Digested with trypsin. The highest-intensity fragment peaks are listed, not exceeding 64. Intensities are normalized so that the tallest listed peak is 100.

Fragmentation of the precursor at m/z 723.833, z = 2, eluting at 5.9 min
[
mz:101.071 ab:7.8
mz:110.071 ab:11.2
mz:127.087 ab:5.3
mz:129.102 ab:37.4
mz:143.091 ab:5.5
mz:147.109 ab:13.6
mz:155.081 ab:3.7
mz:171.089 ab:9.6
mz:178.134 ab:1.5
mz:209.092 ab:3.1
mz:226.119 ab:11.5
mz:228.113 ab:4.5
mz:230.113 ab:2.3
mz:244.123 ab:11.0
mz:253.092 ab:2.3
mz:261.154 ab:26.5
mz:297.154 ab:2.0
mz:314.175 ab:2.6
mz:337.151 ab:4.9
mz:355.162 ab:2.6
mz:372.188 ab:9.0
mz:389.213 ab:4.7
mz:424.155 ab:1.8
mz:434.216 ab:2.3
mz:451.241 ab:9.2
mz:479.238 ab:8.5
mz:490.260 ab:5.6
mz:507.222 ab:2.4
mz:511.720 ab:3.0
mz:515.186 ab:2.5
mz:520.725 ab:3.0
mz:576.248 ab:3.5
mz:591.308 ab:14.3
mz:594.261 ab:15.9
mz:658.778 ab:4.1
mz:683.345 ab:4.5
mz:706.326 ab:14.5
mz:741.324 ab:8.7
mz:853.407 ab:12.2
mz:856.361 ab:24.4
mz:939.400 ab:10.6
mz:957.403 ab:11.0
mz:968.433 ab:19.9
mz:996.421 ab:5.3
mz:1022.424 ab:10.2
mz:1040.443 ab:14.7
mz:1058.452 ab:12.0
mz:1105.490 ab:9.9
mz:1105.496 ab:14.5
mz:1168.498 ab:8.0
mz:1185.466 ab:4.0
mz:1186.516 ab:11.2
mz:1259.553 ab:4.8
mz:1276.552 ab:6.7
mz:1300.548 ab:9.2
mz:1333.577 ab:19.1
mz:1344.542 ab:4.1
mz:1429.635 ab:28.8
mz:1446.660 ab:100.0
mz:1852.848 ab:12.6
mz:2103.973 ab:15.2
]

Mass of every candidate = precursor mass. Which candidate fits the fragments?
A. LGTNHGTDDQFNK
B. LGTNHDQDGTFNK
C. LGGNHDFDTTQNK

C, i.e. LGGNHDFDTTQNK. Match counts for b and y ions: 5 for A, 5 for B and 18 for C.

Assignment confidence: 99%
Annotated peaks: 1446.660 [precursor] | 129.102 [y1-H2O] | 261.154 [y2] | 856.361 [b8] | 968.433 [y8] | 1333.577 [y12] | 594.261 [b6] | 1040.443 [b10-H2O] | 706.326 [y6] | 591.308 [y5] | 853.407 [y7] | 1058.452 [b10] | 110.071 [H immonium] | 1186.516 [b11] | 957.403 [b9] | 939.400 [b9-H2O] | 1105.490 [y9] | 451.241 [a5] | 1300.548 [b12] | 372.188 [y3-NH3] | 741.324 [b7] | 479.238 [b5] | 1168.498 [b11-H2O] | 101.071 [Q immonium] | 1276.552 [y11] | 490.260 [y4] | 389.213 [y3] | 658.778 [y12-NH3^2+] | 576.248 [b6-H2O] | 520.725 [b10-H2O^2+] | 515.186 [HDFD internal] | 230.113 [TQ internal] | 253.092 [HD internal] | 424.155 [GNHD internal]